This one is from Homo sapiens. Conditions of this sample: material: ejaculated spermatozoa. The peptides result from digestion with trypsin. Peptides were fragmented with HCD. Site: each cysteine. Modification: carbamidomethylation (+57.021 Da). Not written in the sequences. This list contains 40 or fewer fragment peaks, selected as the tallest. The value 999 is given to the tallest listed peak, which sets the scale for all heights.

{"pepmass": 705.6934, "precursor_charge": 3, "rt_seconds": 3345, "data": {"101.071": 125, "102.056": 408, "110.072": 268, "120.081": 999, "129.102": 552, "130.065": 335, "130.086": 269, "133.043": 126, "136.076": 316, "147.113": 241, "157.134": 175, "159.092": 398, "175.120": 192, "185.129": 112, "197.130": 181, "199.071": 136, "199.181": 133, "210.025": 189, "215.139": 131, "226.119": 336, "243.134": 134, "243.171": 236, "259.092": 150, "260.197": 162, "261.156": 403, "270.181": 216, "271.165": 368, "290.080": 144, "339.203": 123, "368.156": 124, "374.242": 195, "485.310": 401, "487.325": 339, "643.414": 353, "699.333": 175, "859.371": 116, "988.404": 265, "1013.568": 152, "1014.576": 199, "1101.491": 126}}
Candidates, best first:
- (ac)-KGDEVQCEIEELGVIINK: 99%
Mods: acetylation on the N-terminus
Chemical formula: C90H151N23O33S
Monoisotopic mass: 2114.0565 Da
Mass error: +0.9 ppm
Observed mass: 2114.058 Da
Assigned peaks:
m/z 129.102: y(1)-H2O
m/z 102.056: Imm-E
m/z 261.156: y(2)
m/z 643.414: y(6)
m/z 487.325: y(4)
m/z 130.086: y(1)-NH3
m/z 988.404: b(8)
m/z 147.113: y(1)
m/z 270.181: int LGV
m/z 1014.576: y(9)
m/z 374.242: y(3)
m/z 699.333: b(6)
m/z 1101.491: b(9)
m/z 133.043: Imm-C(cam)
m/z 101.071: Imm-Q
m/z 859.371: b(7)